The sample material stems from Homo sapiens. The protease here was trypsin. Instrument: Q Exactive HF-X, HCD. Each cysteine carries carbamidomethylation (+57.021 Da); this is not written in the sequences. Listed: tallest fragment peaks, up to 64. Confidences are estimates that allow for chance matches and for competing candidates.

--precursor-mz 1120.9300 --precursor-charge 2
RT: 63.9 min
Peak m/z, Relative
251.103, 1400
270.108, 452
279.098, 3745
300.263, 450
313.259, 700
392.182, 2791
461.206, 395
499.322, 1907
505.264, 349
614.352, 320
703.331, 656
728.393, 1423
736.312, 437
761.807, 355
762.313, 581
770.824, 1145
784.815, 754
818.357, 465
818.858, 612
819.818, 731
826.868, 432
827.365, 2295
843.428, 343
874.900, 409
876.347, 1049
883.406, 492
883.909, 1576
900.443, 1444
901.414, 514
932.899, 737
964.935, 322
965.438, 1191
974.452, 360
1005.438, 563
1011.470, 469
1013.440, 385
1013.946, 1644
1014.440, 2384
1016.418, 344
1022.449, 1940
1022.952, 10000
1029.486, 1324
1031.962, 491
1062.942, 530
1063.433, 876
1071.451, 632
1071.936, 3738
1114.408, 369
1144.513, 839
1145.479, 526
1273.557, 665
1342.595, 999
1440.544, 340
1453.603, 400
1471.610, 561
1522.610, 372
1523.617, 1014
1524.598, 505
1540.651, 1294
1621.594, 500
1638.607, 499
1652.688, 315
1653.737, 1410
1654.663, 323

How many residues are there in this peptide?
18 residues in total.

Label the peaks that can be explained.
313.259 (y2), 499.322 (y4), 614.352 (y5), 728.393 (y6), 843.428 (y7), 900.443 (y8), 1029.486 (y9), 1144.513 (y10), 1273.557 (y11), 1440.544 (y12), 279.098 (b2), 392.182 (b3), 505.264 (b4), 1011.470 (y9-H2O), 1471.610 (y13-H3PO4), 736.312 (y13-H3PO4++), 1638.607 (y14-H3PO4), 819.818 (y14-H3PO4++), 876.347 (y15-H3PO4++), 932.899 (y16-H3PO4++), 1014.440 (y17-H3PO4++), 703.331 (b6-H3PO4), 1114.408 (b9-H3PO4), 251.103 (a2), 1071.936 (precursor-H3PO4++)

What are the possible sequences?
#1 DYLLS[Phospho]ES[Phospho]EDEGDNDGER[Label:13C(6)]K[Label:2H(4)], probability 99%

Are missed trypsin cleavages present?
Zero missed sites.

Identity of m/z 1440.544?
m/z 1440.544: y12, the last 12 residues (SEDEGDNDGERK), charge 1+.

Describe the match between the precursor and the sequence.
The mass error is +0.6 ppm, as the calculated m/z is 1120.9293.